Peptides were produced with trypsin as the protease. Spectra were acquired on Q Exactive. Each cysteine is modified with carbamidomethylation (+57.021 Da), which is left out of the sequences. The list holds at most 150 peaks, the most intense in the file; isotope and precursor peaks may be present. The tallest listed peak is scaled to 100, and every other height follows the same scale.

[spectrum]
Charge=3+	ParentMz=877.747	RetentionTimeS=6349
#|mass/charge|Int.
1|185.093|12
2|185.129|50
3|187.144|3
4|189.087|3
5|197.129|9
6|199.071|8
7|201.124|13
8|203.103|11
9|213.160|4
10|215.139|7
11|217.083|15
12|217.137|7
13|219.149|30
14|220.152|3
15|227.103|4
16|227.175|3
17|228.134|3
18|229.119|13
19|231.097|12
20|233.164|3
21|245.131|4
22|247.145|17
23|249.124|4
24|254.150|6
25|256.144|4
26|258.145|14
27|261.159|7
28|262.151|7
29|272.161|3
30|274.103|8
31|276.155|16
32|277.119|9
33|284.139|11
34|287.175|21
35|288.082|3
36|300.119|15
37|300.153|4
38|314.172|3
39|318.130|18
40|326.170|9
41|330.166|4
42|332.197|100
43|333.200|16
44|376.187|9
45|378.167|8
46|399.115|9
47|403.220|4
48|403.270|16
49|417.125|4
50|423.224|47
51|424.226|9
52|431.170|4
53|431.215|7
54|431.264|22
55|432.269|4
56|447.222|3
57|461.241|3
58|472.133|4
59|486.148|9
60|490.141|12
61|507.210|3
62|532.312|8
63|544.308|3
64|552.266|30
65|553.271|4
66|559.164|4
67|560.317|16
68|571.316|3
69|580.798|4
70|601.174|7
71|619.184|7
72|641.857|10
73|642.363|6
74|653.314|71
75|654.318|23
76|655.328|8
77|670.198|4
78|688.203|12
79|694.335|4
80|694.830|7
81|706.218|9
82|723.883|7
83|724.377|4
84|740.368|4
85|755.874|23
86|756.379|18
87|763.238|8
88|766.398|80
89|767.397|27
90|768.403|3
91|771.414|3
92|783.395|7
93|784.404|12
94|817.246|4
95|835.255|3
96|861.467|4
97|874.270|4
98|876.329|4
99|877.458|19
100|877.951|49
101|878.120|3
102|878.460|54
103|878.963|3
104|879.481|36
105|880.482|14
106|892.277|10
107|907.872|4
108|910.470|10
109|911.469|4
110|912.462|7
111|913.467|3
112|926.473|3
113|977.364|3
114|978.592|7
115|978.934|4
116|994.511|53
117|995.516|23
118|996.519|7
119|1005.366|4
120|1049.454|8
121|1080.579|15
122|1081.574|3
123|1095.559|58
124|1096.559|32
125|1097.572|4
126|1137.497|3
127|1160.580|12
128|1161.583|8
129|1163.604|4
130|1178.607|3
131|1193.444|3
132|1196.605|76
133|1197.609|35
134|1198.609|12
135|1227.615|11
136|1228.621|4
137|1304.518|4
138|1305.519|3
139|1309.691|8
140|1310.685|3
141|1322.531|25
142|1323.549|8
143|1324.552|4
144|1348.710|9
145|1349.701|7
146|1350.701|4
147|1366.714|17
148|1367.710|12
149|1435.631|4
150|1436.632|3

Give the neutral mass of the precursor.
It comes to 2630.219 Da, via (m/z − 1.00728) × 3.

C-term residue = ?
Lysine (K)

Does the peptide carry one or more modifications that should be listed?
Yes, this peptide has deamidation on N6.

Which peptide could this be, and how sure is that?
  ALFVEN(+0.98)GDSDSEGLTTDIITEFEK (0.90)

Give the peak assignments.
185.09 -> internal-TT-H2O; 185.13 -> b2; 187.14 -> internal-LT-CO; 189.09 -> internal-SE-CO; 197.13 -> internal-LT-H2O; 199.07 -> internal-SE-H2O; 201.12 -> internal-VE-CO; 203.10 -> internal-TT; 215.14 -> internal-LT; 217.08 -> internal-SE; 219.15 -> internal-FV-CO; 220.15 -> internal-FV-CO iso1; 227.18 -> internal-II; 229.12 -> internal-VE; 231.10 -> internal-TE; 233.16 -> internal-LF-CO; 247.15 -> internal-FV; 249.12 -> internal-EF-CO; 254.15 -> internal-GLT-H2O; 258.15 -> y2-H2O; 261.16 -> internal-LF; 272.16 -> internal-GLT; 274.10 -> internal-SEG; 276.16 -> y2; 277.12 -> internal-EF; 288.08 -> internal-N(+0.98)GD; 300.12 -> internal-TTD-H2O; 300.15 -> internal-EGL; 318.13 -> internal-TTD; 330.17 -> internal-TDI; 332.20 -> b3; 333.20 -> b3 iso1; 376.19 -> internal-FVE; 378.17 -> internal-TEF; 403.27 -> a4; 417.13 -> internal-EN(+0.98)GD; 423.22 -> y3; 424.23 -> y3 iso1; 431.22 -> internal-LTTD; 431.26 -> b4; 432.27 -> b4 iso1; 507.21 -> internal-TEFE; 552.27 -> y4; 553.27 -> y4 iso1; 653.31 -> y5; 654.32 -> y5 iso1; 766.40 -> y6; 767.40 -> y6 iso1; 768.40 -> y6 iso2; 861.47 -> y7-H2O; 879.48 -> y7; 880.48 -> y7 iso1; 994.51 -> y8; 995.52 -> y8 iso1; 996.52 -> y8 iso2; 1049.45 -> b10; 1095.56 -> y9; 1096.56 -> y9 iso1; 1097.57 -> y9 iso2; 1196.61 -> y10; 1197.61 -> y10 iso1; 1198.61 -> y10 iso2; 1304.52 -> b13-H2O; 1305.52 -> b13-H2O iso1; 1309.69 -> y11; 1310.69 -> y11 iso1; 1322.53 -> b13; 1348.71 -> y12-H2O; 1349.70 -> y12-H2O iso1; 1350.70 -> y12-H2O iso2; 1366.71 -> y12; 1367.71 -> y12 iso1; 1435.63 -> b14; 1436.63 -> b14 iso1